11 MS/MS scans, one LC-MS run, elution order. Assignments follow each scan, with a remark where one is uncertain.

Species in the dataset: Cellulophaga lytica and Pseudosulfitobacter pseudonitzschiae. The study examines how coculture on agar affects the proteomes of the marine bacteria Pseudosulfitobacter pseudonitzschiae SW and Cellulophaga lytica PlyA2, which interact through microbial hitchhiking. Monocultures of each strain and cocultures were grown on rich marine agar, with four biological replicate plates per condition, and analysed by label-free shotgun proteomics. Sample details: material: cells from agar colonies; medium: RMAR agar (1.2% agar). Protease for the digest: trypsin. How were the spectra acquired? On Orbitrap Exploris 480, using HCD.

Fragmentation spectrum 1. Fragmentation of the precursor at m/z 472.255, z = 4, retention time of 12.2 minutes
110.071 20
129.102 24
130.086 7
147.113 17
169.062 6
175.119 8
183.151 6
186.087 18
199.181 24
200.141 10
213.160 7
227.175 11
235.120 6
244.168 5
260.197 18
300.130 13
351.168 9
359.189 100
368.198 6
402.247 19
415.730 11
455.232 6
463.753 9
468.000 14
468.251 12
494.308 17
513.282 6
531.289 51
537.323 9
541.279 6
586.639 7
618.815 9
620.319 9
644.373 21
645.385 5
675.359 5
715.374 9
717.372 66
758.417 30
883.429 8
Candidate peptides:
1. KVATHLFEQSNHPHIK (prob. 0.90)
Mods: none
Monoisotopic mass: 1884.9959 Da
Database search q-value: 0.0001
Peaks accounted for:
110.071 20 imm H
129.102 24 y1-H2O
130.086 7 y1-NH3
147.113 17 y1
169.062 6 none
175.119 8 none
183.151 6 none
186.087 18 none
199.181 24 none
200.141 10 none
213.160 7 none
227.175 11 none
235.120 6 none
244.168 5 none
260.197 18 y2
300.130 13 none
351.168 9 none
359.189 100 none
368.198 6 none
402.247 19 none
415.730 11 none
455.232 6 none
463.753 9 b8(2+)
468.000 14 p-NH3(4+)
468.251 12 p-NH3(4+) iso1
494.308 17 y4
513.282 6 none
531.289 51 none
537.323 9 b5
541.279 6 none
586.639 7 y15(3+)
618.815 9 y10(2+)
620.319 9 none
644.373 21 none
645.385 5 none
675.359 5 y11(2+)
715.374 9 none
717.372 66 none
758.417 30 none
883.429 8 none
Likely interfering peptide: ANNIELNR (2+), giving 175.119 is y1; 186.087 is b2; 300.130 is b3; 402.247 is y3; 531.289 is y4; 644.373 is y5; 758.417 is y6

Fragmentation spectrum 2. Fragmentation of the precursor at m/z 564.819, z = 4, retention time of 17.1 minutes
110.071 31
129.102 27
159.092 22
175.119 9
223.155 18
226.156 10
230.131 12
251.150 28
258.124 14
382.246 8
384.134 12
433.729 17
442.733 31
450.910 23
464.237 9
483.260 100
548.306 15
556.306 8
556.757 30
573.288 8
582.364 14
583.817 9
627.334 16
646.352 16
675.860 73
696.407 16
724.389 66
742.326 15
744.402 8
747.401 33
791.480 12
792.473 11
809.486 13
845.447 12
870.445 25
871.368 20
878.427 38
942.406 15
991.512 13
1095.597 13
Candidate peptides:
1. QVKPVSGIPPSAPKPNENQLR (prob. 0.90)
Mods: none
Monoisotopic mass: 2255.2386 Da
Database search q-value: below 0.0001
Peaks accounted for:
110.071 31 none
129.102 27 none
159.092 22 none
175.119 9 y1
223.155 18 none
226.156 10 KP internal
230.131 12 none
251.150 28 none
258.124 14 none
382.246 8 none
384.134 12 none
433.729 17 none
442.733 31 none
450.910 23 y12(3+)
464.237 9 none
483.260 100 y13(3+)
548.306 15 none
556.306 8 none
556.757 30 none
573.288 8 none
582.364 14 none
583.817 9 y10(2+)
627.334 16 y11(2+)
646.352 16 none
675.860 73 y12(2+)
696.407 16 b7
724.389 66 y13(2+)
742.326 15 none
744.402 8 none
747.401 33 none
791.480 12 b8-H2O
792.473 11 none
809.486 13 b8
845.447 12 none
870.445 25 y7
871.368 20 none
878.427 38 none
942.406 15 none
991.512 13 none
1095.597 13 y9
Likely interfering peptide: WAEYDSKTE (2+), giving 258.124 is b2; 464.237 is y4; 742.326 is y6; 871.368 is y7; 942.406 is y8

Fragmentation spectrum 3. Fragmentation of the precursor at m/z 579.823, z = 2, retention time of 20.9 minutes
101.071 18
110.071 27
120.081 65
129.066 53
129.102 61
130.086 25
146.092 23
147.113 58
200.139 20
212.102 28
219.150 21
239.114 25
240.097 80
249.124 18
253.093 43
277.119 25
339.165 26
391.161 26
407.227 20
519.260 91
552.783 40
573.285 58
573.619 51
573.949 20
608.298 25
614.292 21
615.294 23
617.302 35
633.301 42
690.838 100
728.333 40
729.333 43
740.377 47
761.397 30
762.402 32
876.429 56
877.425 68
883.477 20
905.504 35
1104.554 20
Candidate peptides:
1. LGTDQDVAIVK (prob. 0.60)
Peaks accounted for:
101.071 18 imm Q
110.071 27 none
120.081 65 none
129.066 53 none
129.102 61 y1-H2O
130.086 25 y1-NH3
146.092 23 none
147.113 58 y1
200.139 20 none
212.102 28 none
219.150 21 none
239.114 25 none
240.097 80 none
249.124 18 none
253.093 43 none
277.119 25 none
339.165 26 none
391.161 26 none
407.227 20 none
519.260 91 none
552.783 40 none
573.285 58 none
573.619 51 none
573.949 20 none
608.298 25 none
614.292 21 none
615.294 23 none
617.302 35 none
633.301 42 none
690.838 100 none
728.333 40 none
729.333 43 b7
740.377 47 none
761.397 30 none
762.402 32 none
876.429 56 none
877.425 68 none
883.477 20 none
905.504 35 none
1104.554 20 none

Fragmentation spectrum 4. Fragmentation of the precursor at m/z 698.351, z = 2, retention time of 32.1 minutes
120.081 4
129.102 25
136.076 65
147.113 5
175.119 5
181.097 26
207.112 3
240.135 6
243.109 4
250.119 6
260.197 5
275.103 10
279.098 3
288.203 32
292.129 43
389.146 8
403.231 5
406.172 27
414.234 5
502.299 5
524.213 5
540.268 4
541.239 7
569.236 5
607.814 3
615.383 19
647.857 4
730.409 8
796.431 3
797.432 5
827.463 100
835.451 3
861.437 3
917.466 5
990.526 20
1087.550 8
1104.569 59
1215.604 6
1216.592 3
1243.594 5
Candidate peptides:
1. YQNYPDIVDLR (prob. 0.99)
Mods: none
Monoisotopic mass: 1394.6830 Da
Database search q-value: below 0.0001
Peaks accounted for:
120.081 4 none
129.102 25 none
136.076 65 imm Y
147.113 5 none
175.119 5 y1
181.097 26 none
207.112 3 none
240.135 6 none
243.109 4 QN internal
250.119 6 none
260.197 5 none
275.103 10 b2-NH3
279.098 3 none
288.203 32 y2
292.129 43 b2
389.146 8 b3-NH3
403.231 5 y3
406.172 27 b3
414.234 5 y7(2+)
502.299 5 y4
524.213 5 none
540.268 4 PDIVD internal
541.239 7 a4
569.236 5 b4
607.814 3 y10-H2O(2+)
615.383 19 y5
647.857 4 none
730.409 8 y6
796.431 3 none
797.432 5 none
827.463 100 y7
835.451 3 none
861.437 3 none
917.466 5 none
990.526 20 y8
1087.550 8 y9-NH3
1104.569 59 y9
1215.604 6 y10-NH3
1216.592 3 none
1243.594 5 none

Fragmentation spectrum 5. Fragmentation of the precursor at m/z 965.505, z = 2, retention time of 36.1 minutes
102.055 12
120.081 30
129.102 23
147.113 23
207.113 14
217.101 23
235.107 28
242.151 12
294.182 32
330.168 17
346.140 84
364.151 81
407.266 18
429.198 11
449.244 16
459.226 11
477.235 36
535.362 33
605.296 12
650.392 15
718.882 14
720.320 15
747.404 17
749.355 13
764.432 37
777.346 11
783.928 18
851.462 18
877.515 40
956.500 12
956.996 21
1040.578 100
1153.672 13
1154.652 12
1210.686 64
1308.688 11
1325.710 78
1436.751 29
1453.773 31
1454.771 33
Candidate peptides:
1. FSELQDGIYLNDKLFK (prob. 0.99)
Mods: none
Monoisotopic mass: 1928.9884 Da
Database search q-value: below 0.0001
Peaks accounted for:
102.055 12 imm E
120.081 30 imm F
129.102 23 y1-H2O
147.113 23 y1
207.113 14 a2
217.101 23 b2-H2O
235.107 28 b2
242.151 12 LQ internal
294.182 32 y2
330.168 17 SEL internal
346.140 84 b3-H2O
364.151 81 b3
407.266 18 y3
429.198 11 none
449.244 16 none
459.226 11 b4-H2O
477.235 36 b4
535.362 33 y4
605.296 12 b5
650.392 15 y5
718.882 14 y12-NH3(2+)
720.320 15 b6
747.404 17 y6-NH3
749.355 13 none
764.432 37 y6
777.346 11 b7
783.928 18 y13(2+)
851.462 18 none
877.515 40 y7
956.500 12 p-H2O(2+)
956.996 21 p-NH3(2+)
1040.578 100 y8
1153.672 13 y9
1154.652 12 none
1210.686 64 y10
1308.688 11 y11-NH3
1325.710 78 y11
1436.751 29 y12-NH3
1453.773 31 y12
1454.771 33 y12 iso1

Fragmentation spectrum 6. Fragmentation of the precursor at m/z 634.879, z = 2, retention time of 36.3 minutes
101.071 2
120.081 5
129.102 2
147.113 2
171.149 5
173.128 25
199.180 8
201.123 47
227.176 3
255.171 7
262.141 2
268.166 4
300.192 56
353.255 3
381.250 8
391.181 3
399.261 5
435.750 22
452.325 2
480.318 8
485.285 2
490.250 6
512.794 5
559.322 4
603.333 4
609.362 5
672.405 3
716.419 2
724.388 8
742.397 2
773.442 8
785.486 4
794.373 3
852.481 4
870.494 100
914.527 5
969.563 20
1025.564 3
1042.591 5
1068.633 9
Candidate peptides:
1. SLVVPGLLVEDK (prob. 0.99)
Mods: none
Monoisotopic mass: 1267.7388 Da
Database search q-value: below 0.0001
Peaks accounted for:
101.071 2 none
120.081 5 none
129.102 2 y1-H2O
147.113 2 y1
171.149 5 none
173.128 25 a2
199.180 8 LL-CO internal
201.123 47 b2
227.176 3 LL internal
255.171 7 none
262.141 2 y2
268.166 4 PGL internal
300.192 56 b3
353.255 3 none
381.250 8 b4-H2O
391.181 3 y3
399.261 5 b4
435.750 22 y8(2+)
452.325 2 none
480.318 8 PGLLV internal
485.285 2 y9(2+)
490.250 6 y4
512.794 5 none
559.322 4 none
603.333 4 y5
609.362 5 PGLLVE internal
672.405 3 none
716.419 2 y6
724.388 8 none
742.397 2 none
773.442 8 y7
785.486 4 none
794.373 3 none
852.481 4 y8-H2O
870.494 100 y8
914.527 5 none
969.563 20 y9
1025.564 3 none
1042.591 5 none
1068.633 9 y10

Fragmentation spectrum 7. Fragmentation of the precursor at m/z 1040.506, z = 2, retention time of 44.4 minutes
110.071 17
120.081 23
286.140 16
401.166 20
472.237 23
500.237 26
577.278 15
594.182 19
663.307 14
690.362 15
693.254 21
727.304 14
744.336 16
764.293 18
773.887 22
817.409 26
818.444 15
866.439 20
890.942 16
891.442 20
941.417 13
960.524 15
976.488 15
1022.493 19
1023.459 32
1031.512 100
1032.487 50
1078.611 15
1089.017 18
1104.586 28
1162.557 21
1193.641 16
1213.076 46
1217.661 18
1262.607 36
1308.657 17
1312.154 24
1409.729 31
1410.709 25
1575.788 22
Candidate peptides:
1. EGLFSHTDDFIKLMEAAR (prob. 0.90)
Mods: none
Monoisotopic mass: 2079.0095 Da
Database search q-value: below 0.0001
Peaks accounted for:
110.071 17 imm H
120.081 23 imm F
286.140 16 none
401.166 20 none
472.237 23 none
500.237 26 none
577.278 15 y5
594.182 19 none
663.307 14 none
690.362 15 y6
693.254 21 none
727.304 14 none
744.336 16 none
764.293 18 none
773.887 22 y13(2+)
817.409 26 y14(2+)
818.444 15 none
866.439 20 none
890.942 16 y15(2+)
891.442 20 y15(2+) iso1
941.417 13 none
960.524 15 none
976.488 15 none
1022.493 19 none
1023.459 32 none
1031.512 100 p-H2O(2+)
1032.487 50 none
1078.611 15 y9
1089.017 18 none
1104.586 28 none
1162.557 21 none
1193.641 16 y10
1213.076 46 none
1217.661 18 none
1262.607 36 none
1308.657 17 y11
1312.154 24 none
1409.729 31 y12
1410.709 25 none
1575.788 22 none

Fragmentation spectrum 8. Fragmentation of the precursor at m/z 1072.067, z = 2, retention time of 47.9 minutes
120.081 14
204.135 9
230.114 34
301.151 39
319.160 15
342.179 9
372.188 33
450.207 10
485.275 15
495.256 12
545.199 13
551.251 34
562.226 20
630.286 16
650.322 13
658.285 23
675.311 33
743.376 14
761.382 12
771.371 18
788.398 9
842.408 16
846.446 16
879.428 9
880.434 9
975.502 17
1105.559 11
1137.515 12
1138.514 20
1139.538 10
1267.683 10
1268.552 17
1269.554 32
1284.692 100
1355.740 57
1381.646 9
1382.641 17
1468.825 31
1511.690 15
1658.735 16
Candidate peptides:
1. ADFNNLLAPLVEHTINFSK (prob. 0.90)
Mods: none
Monoisotopic mass: 2142.1110 Da
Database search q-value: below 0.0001
Peaks accounted for:
120.081 14 imm F
204.135 9 none
230.114 34 none
301.151 39 none
319.160 15 none
342.179 9 NNL internal
372.188 33 none
450.207 10 none
485.275 15 none
495.256 12 y4
545.199 13 b5-NH3
551.251 34 none
562.226 20 b5
630.286 16 none
650.322 13 none
658.285 23 b6-NH3
675.311 33 b6
743.376 14 none
761.382 12 none
771.371 18 b7-NH3
788.398 9 b7
842.408 16 b8-NH3
846.446 16 y7
879.428 9 none
880.434 9 none
975.502 17 y8
1105.559 11 none
1137.515 12 none
1138.514 20 none
1139.538 10 none
1267.683 10 y11-NH3
1268.552 17 none
1269.554 32 none
1284.692 100 y11
1355.740 57 y12
1381.646 9 none
1382.641 17 none
1468.825 31 y13
1511.690 15 none
1658.735 16 none
Likely interfering peptide: TQAALFEIMEETQVTMDGK (2+), giving 204.135 is y2; 230.114 is b2; 301.151 is b3; 319.160 is y3; 372.188 is b4; 485.275 is b5; 551.251 is y5; 650.322 is y6; 761.382 is b7; 879.428 is y8; 1137.515 is y10; 1268.552 is y11

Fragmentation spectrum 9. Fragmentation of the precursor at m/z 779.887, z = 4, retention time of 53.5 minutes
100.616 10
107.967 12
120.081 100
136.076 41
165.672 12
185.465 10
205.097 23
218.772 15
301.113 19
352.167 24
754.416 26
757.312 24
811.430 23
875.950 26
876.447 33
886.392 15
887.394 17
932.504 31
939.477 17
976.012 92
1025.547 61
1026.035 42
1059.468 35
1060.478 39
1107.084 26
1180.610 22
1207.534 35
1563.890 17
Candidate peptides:
1. QGDPGSSQFYVSLEDNLMRLFGSDRVAK (prob. 0.90)
Mods: none
Monoisotopic mass: 3115.5033 Da
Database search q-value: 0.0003
Peaks accounted for:
100.616 10 none
107.967 12 none
120.081 100 imm F
136.076 41 imm Y
165.672 12 none
185.465 10 none
205.097 23 FG internal
218.772 15 none
301.113 19 b3
352.167 24 none
754.416 26 none
757.312 24 b8
811.430 23 y14(2+)
875.950 26 y15(2+)
876.447 33 y15(2+) iso1
886.392 15 none
887.394 17 none
932.504 31 y16(2+)
939.477 17 y25(3+)
976.012 92 y17(2+)
1025.547 61 y18(2+)
1026.035 42 none
1059.468 35 none
1060.478 39 none
1107.084 26 y19(2+)
1180.610 22 y20(2+)
1207.534 35 none
1563.890 17 none

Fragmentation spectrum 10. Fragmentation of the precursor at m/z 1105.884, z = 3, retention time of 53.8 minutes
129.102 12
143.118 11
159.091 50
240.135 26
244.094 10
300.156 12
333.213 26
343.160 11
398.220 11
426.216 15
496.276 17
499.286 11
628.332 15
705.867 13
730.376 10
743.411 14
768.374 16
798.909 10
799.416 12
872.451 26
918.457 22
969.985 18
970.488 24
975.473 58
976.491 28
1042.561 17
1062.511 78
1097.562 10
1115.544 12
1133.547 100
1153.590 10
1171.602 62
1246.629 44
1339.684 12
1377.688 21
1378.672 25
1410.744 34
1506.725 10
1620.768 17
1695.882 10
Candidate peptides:
1. GIELMKAEGLEPAAWVNEMIASGSTSFYSVK (prob. 0.99)
Mods: none
Monoisotopic mass: 3314.6203 Da
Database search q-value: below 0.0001
Peaks accounted for:
129.102 12 y1-H2O
143.118 11 a2
159.091 50 imm W
240.135 26 PAA internal
244.094 10 NE internal
300.156 12 b3
333.213 26 y3
343.160 11 VNE internal
398.220 11 none
426.216 15 PAAW internal
496.276 17 y4
499.286 11 none
628.332 15 none
705.867 13 b14(2+)
730.376 10 y6
743.411 14 b7
768.374 16 none
798.909 10 b15(2+)
799.416 12 b15(2+) iso1
872.451 26 b8
918.457 22 y8
969.985 18 b18(2+)
970.488 24 b18(2+) iso1
975.473 58 y9
976.491 28 none
1042.561 17 b10
1062.511 78 y10
1097.562 10 none
1115.544 12 y11-H2O
1133.547 100 y11
1153.590 10 b11-H2O
1171.602 62 b11
1246.629 44 y12
1339.684 12 b13
1377.688 21 none
1378.672 25 none
1410.744 34 none
1506.725 10 y14
1620.768 17 y15
1695.882 10 b16

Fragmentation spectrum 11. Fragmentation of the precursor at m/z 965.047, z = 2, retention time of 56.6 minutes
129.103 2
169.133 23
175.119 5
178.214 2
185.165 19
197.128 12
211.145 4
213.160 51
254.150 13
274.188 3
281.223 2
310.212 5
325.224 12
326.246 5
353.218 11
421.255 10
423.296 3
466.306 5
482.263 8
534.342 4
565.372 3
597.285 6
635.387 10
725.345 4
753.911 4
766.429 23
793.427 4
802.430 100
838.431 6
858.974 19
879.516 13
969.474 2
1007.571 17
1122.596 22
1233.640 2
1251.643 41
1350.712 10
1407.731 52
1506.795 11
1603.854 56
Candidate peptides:
1. LVIPVGVEDQIMTLFVR (prob. 0.99)
Mods: none
Monoisotopic mass: 1928.0805 Da
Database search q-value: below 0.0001
Peaks accounted for:
129.103 2 none
169.133 23 PV-CO internal
175.119 5 y1
178.214 2 none
185.165 19 a2
197.128 12 PV internal
211.145 4 IP internal
213.160 51 b2
254.150 13 PVG internal
274.188 3 y2
281.223 2 none
310.212 5 VIP internal
325.224 12 none
326.246 5 b3
353.218 11 PVGV internal
421.255 10 y3
423.296 3 b4
466.306 5 none
482.263 8 PVGVE internal
534.342 4 y4
565.372 3 none
597.285 6 PVGVED internal
635.387 10 y5
725.345 4 none
753.911 4 y13(2+)
766.429 23 y6
793.427 4 y14-H2O(2+)
802.430 100 y14(2+)
838.431 6 none
858.974 19 y15(2+)
879.516 13 y7
969.474 2 none
1007.571 17 y8
1122.596 22 y9
1233.640 2 y10-H2O
1251.643 41 y10
1350.712 10 y11
1407.731 52 y12
1506.795 11 y13
1603.854 56 y14